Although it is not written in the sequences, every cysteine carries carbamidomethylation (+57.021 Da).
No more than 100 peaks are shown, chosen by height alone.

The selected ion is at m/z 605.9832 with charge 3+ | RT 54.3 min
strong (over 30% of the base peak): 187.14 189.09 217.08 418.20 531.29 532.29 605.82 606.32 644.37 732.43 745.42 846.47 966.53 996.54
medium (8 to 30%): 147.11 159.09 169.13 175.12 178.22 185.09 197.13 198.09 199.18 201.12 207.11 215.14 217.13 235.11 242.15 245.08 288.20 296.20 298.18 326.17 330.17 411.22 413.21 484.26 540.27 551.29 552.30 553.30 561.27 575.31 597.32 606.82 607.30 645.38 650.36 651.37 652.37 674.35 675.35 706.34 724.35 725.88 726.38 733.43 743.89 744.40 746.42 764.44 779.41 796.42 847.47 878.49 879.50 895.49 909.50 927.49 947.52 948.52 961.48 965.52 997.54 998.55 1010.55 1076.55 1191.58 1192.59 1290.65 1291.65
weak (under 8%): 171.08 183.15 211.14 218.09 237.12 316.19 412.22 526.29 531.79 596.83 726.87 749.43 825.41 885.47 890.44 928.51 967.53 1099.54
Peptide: SELPVVDETTTLLNER (very high, 99%)
Elemental formula: C77H130N20O30
Intensity explained: 41%
Bonds covered: 12 of 15
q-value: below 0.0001
From protein: Metal transporter CNNM4 (CNNM4, Q6P4Q7)
Precursor neutral mass: 1814.928 Da
Stretches of unproven order: S1-E2, P4-V5, N14-E15
Explained peaks:
175.12 y1
189.09 a2
217.08 b2
218.09 b2 13C
296.20 PVV internal
298.18 TTL-H2O internal
316.19 TTL internal
330.17 b3
411.22 PVVD internal
418.20 y3
526.29 b5
531.29 y4
532.29 y4 13C
540.27 PVVDE internal
644.37 y5
645.38 y5 13C
743.89 y13^2+
744.40 y13^2+ 13C
745.42 y6
746.42 y6 13C
846.47 y7
847.47 y7 13C
947.52 y8
948.52 y8 13C
1076.55 y9
1191.58 y10
1192.59 y10 13C
1290.65 y11
1291.65 y11 13C

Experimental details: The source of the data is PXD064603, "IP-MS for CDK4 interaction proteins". The sample is from Homo sapiens. Experimental condition: strain: HEK-293T; material: cells; genotype: Flag empty vector; treatment: anti-Flag immunoprecipitation; time: 48 h after transfection; extract: Flag M2-agarose pull-down, SDS-PAGE. Proteins were cut into peptides with trypsin. Spectra were acquired by HCD fragmentation; the instrument was Orbitrap Fusion Lumos.